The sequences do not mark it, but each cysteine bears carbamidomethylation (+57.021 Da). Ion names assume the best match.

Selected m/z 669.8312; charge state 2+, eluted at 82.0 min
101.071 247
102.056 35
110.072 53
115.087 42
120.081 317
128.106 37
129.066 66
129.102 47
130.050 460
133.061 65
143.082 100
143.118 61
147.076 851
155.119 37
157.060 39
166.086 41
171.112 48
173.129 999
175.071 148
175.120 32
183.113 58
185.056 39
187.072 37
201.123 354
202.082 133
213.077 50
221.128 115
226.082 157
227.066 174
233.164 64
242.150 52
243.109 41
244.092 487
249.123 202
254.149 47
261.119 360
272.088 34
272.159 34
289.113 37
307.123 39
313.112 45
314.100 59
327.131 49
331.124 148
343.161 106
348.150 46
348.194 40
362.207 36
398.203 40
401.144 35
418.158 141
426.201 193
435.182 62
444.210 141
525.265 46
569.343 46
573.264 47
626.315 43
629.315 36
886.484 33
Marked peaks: 101.071 [Q immonium], 120.081 [F immonium], 129.066 [y1-H2O], 130.050 [y1-NH3], 143.118 [internal-AV-CO], 147.076 [y1], 157.060 [internal-SS-H2O], 171.112 [internal-AV], 173.129 [a2], 175.071 [internal-SS], 183.113 [b2-H2O], 187.072 [internal-DA], 201.123 [b2], 202.082 [internal-SN], 221.128 [internal-TF-CO], 243.109 [y2-H2O], 244.092 [y2-NH3], 249.123 [internal-TF], 254.149 [internal-AVT-H2O], 261.119 [y2], 272.159 [internal-AVT], 289.113 [internal-SSN], 331.124 [y3-NH3], 343.161 [internal-VGDA], 348.150 [y3], 348.194 [internal-VTF], 362.207 [internal-TFI], 418.158 [y4-NH3], 426.201 [b5-H2O], 435.182 [y4], 444.210 [b5], 525.265 [b6-H2O], 626.315 [b7-H2O]
Peptide call: TVGDAVTFISSNQ, probability 99%
Calculated mass: 1337.6463 Da
Error: +1.1 ppm
Explained intensity: 81%
Bonds covered: 6 of 12

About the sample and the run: The sample material stems from Microbacterium sp. LEw-1055. The sample: strain: Viu22. Digestion enzyme: trypsin. Data acquired on Q Exactive HF.